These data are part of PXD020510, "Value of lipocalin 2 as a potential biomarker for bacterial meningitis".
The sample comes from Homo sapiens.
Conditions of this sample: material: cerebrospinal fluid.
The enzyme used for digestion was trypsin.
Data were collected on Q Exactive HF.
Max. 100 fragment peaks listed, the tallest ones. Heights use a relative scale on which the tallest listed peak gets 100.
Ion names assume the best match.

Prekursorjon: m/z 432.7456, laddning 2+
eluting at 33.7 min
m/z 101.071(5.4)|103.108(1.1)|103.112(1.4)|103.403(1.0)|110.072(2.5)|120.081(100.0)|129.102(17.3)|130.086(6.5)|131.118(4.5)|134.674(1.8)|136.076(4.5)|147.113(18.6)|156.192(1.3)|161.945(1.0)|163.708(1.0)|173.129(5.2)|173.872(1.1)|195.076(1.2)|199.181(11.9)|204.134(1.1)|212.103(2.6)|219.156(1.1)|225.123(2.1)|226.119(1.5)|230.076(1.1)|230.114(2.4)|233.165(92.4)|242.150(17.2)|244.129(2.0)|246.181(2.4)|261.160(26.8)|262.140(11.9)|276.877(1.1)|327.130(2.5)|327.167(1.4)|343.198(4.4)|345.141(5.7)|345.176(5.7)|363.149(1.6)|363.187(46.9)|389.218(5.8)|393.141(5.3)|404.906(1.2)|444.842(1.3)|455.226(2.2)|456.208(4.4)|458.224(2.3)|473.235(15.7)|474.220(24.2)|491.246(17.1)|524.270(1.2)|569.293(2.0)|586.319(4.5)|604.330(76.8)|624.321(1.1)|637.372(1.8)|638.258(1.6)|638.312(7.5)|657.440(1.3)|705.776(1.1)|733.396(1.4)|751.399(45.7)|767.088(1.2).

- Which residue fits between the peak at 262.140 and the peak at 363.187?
  The gap comes to 101.047. The residue that fits is threonine (T), residue mass 101.048.

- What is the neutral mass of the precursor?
  Taking the proton mass 1.00728 off the m/z and then multiplying by 2 gives 863.477 Da.

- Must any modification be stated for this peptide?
  Negative.

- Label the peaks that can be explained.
  147.11: y1
262.14: y2
363.19: y3
491.25: y4
604.33: y5
751.40: y6
261.16: b2
129.10: y1-H2O
130.09: y1-NH3
244.13: y2-H2O
345.18: y3-H2O
473.24: y4-H2O
474.22: y4-NH3
586.32: b5-NH3
233.17: a2
212.10: int(QT-H2O)
230.11: int(QT)
242.15: int(IQ)
327.13: int(QTD-H2O)
343.20: int(IQT)
345.14: int(QTD)
389.22: int(FIQ)
458.22: int(IQTD)
101.07: Q immonium
120.08: F immonium

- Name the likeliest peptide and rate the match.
  LFIQTDK (prob. 99%)